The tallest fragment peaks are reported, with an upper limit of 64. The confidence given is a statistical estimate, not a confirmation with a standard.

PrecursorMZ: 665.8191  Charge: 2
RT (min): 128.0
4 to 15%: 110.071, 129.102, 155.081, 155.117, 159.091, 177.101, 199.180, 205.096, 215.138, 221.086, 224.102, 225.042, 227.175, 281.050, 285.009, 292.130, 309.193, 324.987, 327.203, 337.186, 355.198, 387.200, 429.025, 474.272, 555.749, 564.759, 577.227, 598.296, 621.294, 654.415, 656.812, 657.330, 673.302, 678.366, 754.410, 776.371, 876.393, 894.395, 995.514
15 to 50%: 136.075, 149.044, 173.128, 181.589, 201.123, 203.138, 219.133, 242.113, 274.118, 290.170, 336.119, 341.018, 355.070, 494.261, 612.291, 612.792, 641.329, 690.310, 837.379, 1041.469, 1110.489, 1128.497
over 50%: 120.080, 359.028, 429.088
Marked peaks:
y2 +LA	203.138
y3 +S	290.170
y5 +GF	494.261
y6 +F	641.329
y7 +L	754.410
y10 +PGS	995.514
b3 +YGD	336.119
b6 +PGS	577.227
b7 +L	690.310
b8 +F	837.379
b9 +G	894.395
b10 +F	1041.469
b11 +S	1128.497
b9-H2O	876.393
b11-H2O	1110.489
precursor-H2O++	656.812
int(PGS-H2O)	224.102
int(PGS)	242.113
int(GFS-H2O)	274.118
int(GFS)	292.130
int(PGSL)	355.198
imm(F)	120.080
imm(Y)	136.075
Top candidate: YGDPGSLFGFSLA [0.99]
Modifications: none
Molecular formula: C63H87N13O19
Precursor error: -0.4 ppm
Share of listed intensity explained: 46%
Bonds covered: 7 of 12
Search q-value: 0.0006
Protein match: Integrin alpha-6 (ITGA6, P23229)
Protein's organism: Homo sapiens
Precursor neutral mass: 1329.624 Da
Termini: one end was not made by the enzyme
Residues the ladder does not order: Y1-D3, P4-S6, L12-A13

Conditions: Sampled organism(s): Homo sapiens. Sample details: material: sural nerve tissue, fresh frozen; extract: RIPA buffer then 8 M urea, Bullet Blender; dose: 4700 µg tissue. Digestion was done with trypsin. How were the spectra acquired? On Orbitrap Eclipse, using HCD.